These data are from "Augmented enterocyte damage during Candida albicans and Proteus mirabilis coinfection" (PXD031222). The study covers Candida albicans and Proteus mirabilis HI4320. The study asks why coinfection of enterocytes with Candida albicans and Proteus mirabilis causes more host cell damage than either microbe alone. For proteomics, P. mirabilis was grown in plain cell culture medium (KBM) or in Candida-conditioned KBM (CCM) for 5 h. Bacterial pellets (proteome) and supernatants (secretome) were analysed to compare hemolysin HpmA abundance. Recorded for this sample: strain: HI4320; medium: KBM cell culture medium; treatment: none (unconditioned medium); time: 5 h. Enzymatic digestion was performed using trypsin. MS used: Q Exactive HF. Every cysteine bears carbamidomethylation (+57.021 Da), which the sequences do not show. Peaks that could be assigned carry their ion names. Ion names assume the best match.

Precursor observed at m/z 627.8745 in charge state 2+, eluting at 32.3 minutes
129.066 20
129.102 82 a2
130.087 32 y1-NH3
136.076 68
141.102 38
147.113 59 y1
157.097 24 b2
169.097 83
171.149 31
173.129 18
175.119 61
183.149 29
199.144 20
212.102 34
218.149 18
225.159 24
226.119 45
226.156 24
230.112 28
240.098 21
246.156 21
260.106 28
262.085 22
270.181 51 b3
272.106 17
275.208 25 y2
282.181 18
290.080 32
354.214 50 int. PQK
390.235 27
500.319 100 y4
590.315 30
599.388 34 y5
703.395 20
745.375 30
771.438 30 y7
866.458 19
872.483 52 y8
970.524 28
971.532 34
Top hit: VGLLTGDVPQKK
Assignment confidence: very strong, 99%
Modified residues: none | Formula: C56H99N15O17 | Theoretical neutral mass: 1253.7343 Da | Precursor mass error: +0.1 ppm | Cleavages seen: 8 of 11 | Protein match: ATP-dependent RNA helicase RhlB (rhlB, B4F1V3) | Location: 283-294 | Species: Proteus mirabilis | Neutral mass: 1253.734 Da
Probable second peptide in the scan: VCEYIAETAAK (2+, m/z 627.81): y2 218.149, b2 260.106, y4 390.235, y6 590.315, y7 703.395, y8 866.458